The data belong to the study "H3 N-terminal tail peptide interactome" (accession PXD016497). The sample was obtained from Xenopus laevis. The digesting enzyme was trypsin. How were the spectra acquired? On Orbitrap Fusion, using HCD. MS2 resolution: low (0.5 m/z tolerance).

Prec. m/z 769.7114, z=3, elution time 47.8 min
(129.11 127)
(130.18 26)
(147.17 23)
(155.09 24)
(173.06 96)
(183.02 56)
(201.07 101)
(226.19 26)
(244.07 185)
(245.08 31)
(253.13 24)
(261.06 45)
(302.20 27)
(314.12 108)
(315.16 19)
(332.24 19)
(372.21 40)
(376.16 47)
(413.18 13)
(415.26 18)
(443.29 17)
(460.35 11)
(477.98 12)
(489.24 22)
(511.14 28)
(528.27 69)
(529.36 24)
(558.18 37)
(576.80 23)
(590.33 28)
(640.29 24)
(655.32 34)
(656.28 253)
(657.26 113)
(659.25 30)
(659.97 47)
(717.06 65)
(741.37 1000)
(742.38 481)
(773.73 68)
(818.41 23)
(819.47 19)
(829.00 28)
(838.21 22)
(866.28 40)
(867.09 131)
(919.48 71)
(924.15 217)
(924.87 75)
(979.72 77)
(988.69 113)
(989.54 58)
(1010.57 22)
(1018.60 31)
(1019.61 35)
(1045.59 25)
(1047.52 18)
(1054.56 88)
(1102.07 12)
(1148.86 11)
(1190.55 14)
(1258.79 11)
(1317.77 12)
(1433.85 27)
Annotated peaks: y(1)-H2O (129.11), y(1) (147.17), a(2) (173.06), b(2)-H2O (183.02), b(2) (201.07), y(2)-H2O (226.19), y(2) (244.07), b(3)-H2O (314.12), y(3) (372.21), b(5)-H2O (558.18), y(5) (590.33), y(13)^2 (717.06), y(14)^2 (773.73), y(7) (818.41), y(15)-H2O^2 (829.00), y(15)^2 (838.21), y(8) (919.48), y(17)^2 or b(17)-H2O^2 (924.15), y(18)^2 (988.69), y(9) (1018.60), y(12) (1317.77)
Possible peptides:
#1 EAMEDGEIDGNKVTLDFAKPK, very high, 99%
Calculated mass: 2306.1100 Da | Error: +1.0 ppm | Bonds covered: 13 of 20 | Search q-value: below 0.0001 | Neutral mass: 2306.112 Da | Residues the ladder does not order: E1-A2, E4-G6, G10-K12, L15-D16, F17-A18